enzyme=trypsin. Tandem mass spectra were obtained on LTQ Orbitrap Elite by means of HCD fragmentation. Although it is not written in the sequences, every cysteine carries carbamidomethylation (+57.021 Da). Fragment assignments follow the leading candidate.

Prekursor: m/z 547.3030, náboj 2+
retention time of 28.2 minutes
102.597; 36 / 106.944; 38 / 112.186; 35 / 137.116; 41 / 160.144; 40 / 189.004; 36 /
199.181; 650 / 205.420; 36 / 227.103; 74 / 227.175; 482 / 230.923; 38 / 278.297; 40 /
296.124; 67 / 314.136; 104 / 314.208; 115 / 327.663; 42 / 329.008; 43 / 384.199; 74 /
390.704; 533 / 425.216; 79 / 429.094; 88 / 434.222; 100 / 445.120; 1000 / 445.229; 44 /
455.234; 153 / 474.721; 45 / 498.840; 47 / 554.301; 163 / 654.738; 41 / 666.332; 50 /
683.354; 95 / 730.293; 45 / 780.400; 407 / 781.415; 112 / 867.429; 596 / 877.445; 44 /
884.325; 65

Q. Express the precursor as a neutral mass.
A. By the relation M = (m/z − 1.00728) × 2, M is 1092.591 Da.

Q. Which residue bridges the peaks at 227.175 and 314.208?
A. The residue matching the gap of 87.033 is serine (S), residue mass 87.032.

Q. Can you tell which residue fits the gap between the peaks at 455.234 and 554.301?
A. Observed 99.067, residue mass 99.068, matched to valine (V).

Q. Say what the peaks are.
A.
m/z 384.20: y3 +NDK[+8.0142]
m/z 455.23: y4 +A
m/z 554.30: y5 +V
m/z 683.35: y6 +E
m/z 780.40: y7 +P
m/z 390.70: y7^2
m/z 867.43: y8 +S
m/z 434.22: y8^2
m/z 227.18: b2 +LL
m/z 314.21: b3 +S
m/z 137.12: y1-H2O
m/z 425.22: y8-H2O^2
m/z 199.18: a2
m/z 227.10: int(PE)
m/z 296.12: int(SPE-H2O)
m/z 314.14: int(SPE)

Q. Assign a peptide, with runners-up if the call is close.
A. LLSPEVANDK[+8.0142]
Probability correct: 99%
Not ruled out: -

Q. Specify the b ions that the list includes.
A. b2 and b3.

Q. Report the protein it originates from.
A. Spermidine/putrescine-binding periplasmic protein (potD, P0AFK9), residues 303 to 312.